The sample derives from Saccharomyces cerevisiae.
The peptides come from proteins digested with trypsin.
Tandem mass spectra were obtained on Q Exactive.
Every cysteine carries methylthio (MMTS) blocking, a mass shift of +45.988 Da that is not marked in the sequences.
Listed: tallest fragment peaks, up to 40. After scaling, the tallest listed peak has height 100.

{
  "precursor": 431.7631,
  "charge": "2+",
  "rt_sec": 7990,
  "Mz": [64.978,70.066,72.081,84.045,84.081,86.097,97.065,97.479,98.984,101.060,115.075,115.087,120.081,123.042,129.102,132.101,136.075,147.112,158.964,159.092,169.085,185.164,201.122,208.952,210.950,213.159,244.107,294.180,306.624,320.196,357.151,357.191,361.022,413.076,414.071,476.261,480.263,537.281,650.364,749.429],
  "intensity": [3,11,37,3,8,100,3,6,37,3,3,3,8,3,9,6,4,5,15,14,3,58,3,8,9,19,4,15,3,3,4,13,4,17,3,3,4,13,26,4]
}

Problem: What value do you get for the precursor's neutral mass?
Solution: Neutral mass = 2 × (m/z − 1.00728) = 861.512 Da.

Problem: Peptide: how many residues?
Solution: 7 amino acid residues.

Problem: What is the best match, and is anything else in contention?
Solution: LVIGWFK (prob. 99%)

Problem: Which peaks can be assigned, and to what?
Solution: immonium V 72.081 | immonium K-NH3 84.081 | immonium L/I 86.097 | immonium F 120.081 | y1-H2O+ 129.102 | y1+ 147.112 | immonium W 159.092 | a2+ 185.164 | b2+ 213.159 | int(GW) 244.107 | y2+ 294.180 | int(IGW) 357.191 | y3+ 480.263 | y4+ 537.281 | y5+ 650.364 | y6+ 749.429

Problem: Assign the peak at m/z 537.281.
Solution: m/z 537.281: y4+, the last 4 residues (GWFK), charge 1+.

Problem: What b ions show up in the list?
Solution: b2.

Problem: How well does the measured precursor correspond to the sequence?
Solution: m/z calculated: 431.7629. Resulting error: +0.4 ppm.

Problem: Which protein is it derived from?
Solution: Inhibitory regulator protein IRA1 (IRA1, P18963), residues 1514 to 1520.